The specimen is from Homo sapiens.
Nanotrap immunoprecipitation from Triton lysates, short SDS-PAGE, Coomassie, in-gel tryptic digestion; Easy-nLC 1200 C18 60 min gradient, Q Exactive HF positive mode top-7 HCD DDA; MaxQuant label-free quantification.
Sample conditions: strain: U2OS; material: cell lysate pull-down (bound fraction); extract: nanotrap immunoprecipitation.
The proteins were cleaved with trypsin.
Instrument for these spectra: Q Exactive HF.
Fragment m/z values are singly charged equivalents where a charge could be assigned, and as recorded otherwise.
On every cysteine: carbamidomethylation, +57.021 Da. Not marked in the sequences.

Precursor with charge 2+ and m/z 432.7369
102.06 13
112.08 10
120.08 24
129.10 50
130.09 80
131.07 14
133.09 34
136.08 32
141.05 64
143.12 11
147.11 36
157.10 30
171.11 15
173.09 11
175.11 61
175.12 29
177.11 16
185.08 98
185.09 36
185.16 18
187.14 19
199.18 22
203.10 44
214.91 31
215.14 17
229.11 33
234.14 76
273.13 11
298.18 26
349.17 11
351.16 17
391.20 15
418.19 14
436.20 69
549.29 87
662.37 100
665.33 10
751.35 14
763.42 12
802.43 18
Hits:
1) TTLISDSK, 99%
Mods: none | Formula: C36H65N9O15 | Calculated monoisotopic mass: 863.4600 Da | Precursor mass error: -0.9 ppm | Backbone bonds with an ion: 7 of 7 | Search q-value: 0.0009 | Protein match: Golgin subfamily A member 4 (GOLGA4, Q13439) | Protein positions: 2116-2123 | Organism: Homo sapiens | Neutral mass: 863.459 Da | Order taken from the database: none
Assigned peaks: 129.10 y1-H2O | 130.09 y1-NH3 | 147.11 y1 | 175.11 a2 | 185.09 b2-H2O | 187.14 int TL-CO | 203.10 b2 | 215.14 int TL | 234.14 y2 | 298.18 b3-H2O | 349.17 y3 | 418.19 y4-H2O | 436.20 y4 | 549.29 y5 | 662.37 y6 | 763.42 y7